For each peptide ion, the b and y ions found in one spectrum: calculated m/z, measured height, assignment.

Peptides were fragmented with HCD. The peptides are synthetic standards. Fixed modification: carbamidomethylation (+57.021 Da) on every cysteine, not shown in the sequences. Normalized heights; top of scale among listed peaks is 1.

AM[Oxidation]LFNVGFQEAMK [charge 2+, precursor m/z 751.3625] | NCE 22
147.113 (int. 0.09) (y1)
219.080 (int. 0.44) (b2)
278.153 (int. 0.08) (y2)
332.164 (int. 0.38) (b3)
349.190 (int. 0.08) (y3)
377.184 (int. 0.01) (y6 2+)
478.233 (int. 0.07) (y4)
479.232 (int. 0.15) (b4)
512.250 (int. 0.01) (y9 2+)
585.784 (int. 0.01) (y10 2+)
593.275 (int. 0.09) (b5)
606.292 (int. 0.09) (y5)
642.326 (int. 0.08) (y11 2+)
692.344 (int. 0.35) (b6)
715.844 (int. 0.08) (y12 2+)
749.365 (int. 0.03) (b7)
753.360 (int. 0.11) (y6)
810.381 (int. 1.00) (y7)
896.433 (int. 0.03) (b8)
909.450 (int. 0.23) (y8)
1023.493 (int. 0.49) (y9)
1024.492 (int. 0.13) (b9)
1153.535 (int. 0.05) (b10)
1170.561 (int. 0.42) (y10)
1224.572 (int. 0.03) (b11)
1283.645 (int. 0.42) (y11)
1355.612 (int. 0.04) (b12)

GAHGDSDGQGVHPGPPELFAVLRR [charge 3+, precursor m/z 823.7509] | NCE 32
129.066 (int. 0.03) (b2)
175.119 (int. 0.30) (y1)
266.125 (int. 0.29) (b3)
323.146 (int. 0.09) (b4)
599.359 (int. 0.11) (y10 2+)
627.870 (int. 0.09) (y11 2+)
640.232 (int. 0.09) (b7)
676.396 (int. 1.00) (y12 2+)
744.925 (int. 0.13) (y13 2+)
915.510 (int. 0.36) (y17 2+)
981.402 (int. 0.10) (b11)
1016.540 (int. 0.23) (y19 2+)
1074.053 (int. 0.17) (y20 2+)
1102.564 (int. 0.52) (y21 2+)
1118.461 (int. 0.14) (b12)
1351.784 (int. 0.15) (y12)

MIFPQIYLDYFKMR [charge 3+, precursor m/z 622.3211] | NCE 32
175.119 (int. 0.21) (y1)
245.132 (int. 0.83) (b2)
372.697 (int. 0.18) (y5 2+)
392.200 (int. 0.12) (b3)
434.254 (int. 0.12) (y3)
568.284 (int. 0.14) (y8 2+)
581.323 (int. 0.12) (y4)
624.826 (int. 0.19) (y9 2+)
688.855 (int. 0.16) (y10 2+)
737.382 (int. 1.00) (y11 2+)
744.386 (int. 0.46) (y5)
810.916 (int. 0.46) (y12 2+)
859.413 (int. 0.57) (y6)
972.497 (int. 0.47) (y7)
1135.560 (int. 0.82) (y8)
1248.645 (int. 0.57) (y9)
1376.703 (int. 0.17) (y10)

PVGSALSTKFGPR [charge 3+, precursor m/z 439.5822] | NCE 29
175.119 (int. 0.21) (y1)
197.128 (int. 0.23) (b2)
254.150 (int. 0.06) (b3)
302.682 (int. 0.04) (y5 2+)
329.193 (int. 0.09) (y3)
412.219 (int. 0.08) (b5)
453.264 (int. 0.04) (y8 2+)
476.262 (int. 0.29) (y4)
488.782 (int. 0.06) (y9 2+)
532.298 (int. 0.11) (y10 2+)
560.809 (int. 1.00) (y11 2+)
604.357 (int. 0.10) (y5)
610.343 (int. 0.48) (y12 2+)
705.404 (int. 0.10) (y6)
792.436 (int. 0.22) (y7)
905.520 (int. 0.06) (y8)

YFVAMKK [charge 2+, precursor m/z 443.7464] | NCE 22
147.113 (int. 0.05) (y1)
275.208 (int. 0.04) (y2)
288.681 (int. 0.02) (y5 2+)
311.139 (int. 0.44) (b2)
362.215 (int. 0.05) (y6 2+)
406.248 (int. 0.06) (y3)
410.207 (int. 0.06) (b3)
477.285 (int. 0.32) (y4)
481.245 (int. 0.03) (b4)
576.354 (int. 1.00) (y5)
612.285 (int. 0.02) (b5)
723.422 (int. 0.26) (y6)
740.380 (int. 0.01) (b6)

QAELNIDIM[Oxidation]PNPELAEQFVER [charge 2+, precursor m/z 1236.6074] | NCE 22
175.119 (int. 0.06) (y1)
556.273 (int. 0.06) (b5)
669.357 (int. 0.21) (b6)
784.384 (int. 0.12) (b7)
807.400 (int. 0.08) (y6)
878.437 (int. 0.08) (y7)
897.468 (int. 0.13) (b8)
1015.996 (int. 0.07) (y17 2+)
1044.503 (int. 0.48) (b9)
1137.060 (int. 0.35) (y19 2+)
1217.616 (int. 0.23) (y10)
1428.712 (int. 1.00) (y12)
1575.747 (int. 0.54) (y13)
1803.858 (int. 0.37) (y15)

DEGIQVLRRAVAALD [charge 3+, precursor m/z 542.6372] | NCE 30
134.045 (int. 0.24) (y1)
245.077 (int. 0.13) (b2)
247.129 (int. 0.07) (y2)
302.098 (int. 0.06) (b3)
542.335 (int. 0.08) (y10 2+)
543.241 (int. 0.08) (b5)
606.365 (int. 0.09) (y11 2+)
654.873 (int. 0.08) (b12 2+)
662.907 (int. 0.03) (y12 2+)
690.391 (int. 0.63) (b13 2+)
691.417 (int. 1.00) (y13 2+)
746.933 (int. 0.31) (b14 2+)
755.939 (int. 0.03) (y14 2+)